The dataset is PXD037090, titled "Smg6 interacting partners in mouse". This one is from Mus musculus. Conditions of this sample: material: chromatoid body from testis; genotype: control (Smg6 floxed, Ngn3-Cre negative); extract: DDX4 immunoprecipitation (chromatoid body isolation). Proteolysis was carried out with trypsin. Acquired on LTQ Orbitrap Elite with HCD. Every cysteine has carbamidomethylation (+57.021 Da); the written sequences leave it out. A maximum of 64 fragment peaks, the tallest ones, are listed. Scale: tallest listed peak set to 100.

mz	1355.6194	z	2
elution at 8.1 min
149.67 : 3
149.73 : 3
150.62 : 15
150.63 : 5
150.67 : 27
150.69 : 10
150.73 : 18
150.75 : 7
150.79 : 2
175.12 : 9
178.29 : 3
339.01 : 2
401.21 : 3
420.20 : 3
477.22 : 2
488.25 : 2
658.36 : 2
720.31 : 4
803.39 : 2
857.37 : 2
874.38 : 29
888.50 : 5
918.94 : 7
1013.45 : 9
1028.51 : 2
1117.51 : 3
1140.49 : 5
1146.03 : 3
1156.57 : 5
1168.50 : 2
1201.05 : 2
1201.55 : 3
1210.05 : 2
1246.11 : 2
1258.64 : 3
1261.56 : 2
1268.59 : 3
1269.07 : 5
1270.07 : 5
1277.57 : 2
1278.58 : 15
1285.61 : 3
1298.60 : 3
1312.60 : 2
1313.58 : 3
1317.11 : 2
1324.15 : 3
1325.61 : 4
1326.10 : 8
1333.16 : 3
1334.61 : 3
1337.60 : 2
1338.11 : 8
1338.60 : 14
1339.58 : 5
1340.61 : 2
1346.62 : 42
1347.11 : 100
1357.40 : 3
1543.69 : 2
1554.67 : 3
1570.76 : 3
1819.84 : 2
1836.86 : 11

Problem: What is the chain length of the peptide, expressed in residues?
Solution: Residue count: 25.

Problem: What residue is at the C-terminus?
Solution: R, that is, arginine.

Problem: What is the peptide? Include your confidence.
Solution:
- GPHQGPGQDHEREEQGQGQGLSPER (0.99)

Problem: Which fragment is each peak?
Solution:
precursor-17^2: 1347.11
precursor-18^2: 1346.62
b9: 874.38
y23^2: 1278.58
y16: 1836.86
y1: 175.12
y16^2: 918.94
y23-17^2: 1270.07
y11: 1156.57
b11: 1140.49
y3: 401.21
b4: 420.20
y20^2: 1117.51
b14: 1554.67
y21^2: 1146.03
y22-17^2: 1201.55
y14: 1570.76
y12: 1285.61
y22^2: 1210.05
b5: 477.22
y16-17: 1819.84
y10: 1028.51
y6: 658.36
y4: 488.25
y22-18^2: 1201.05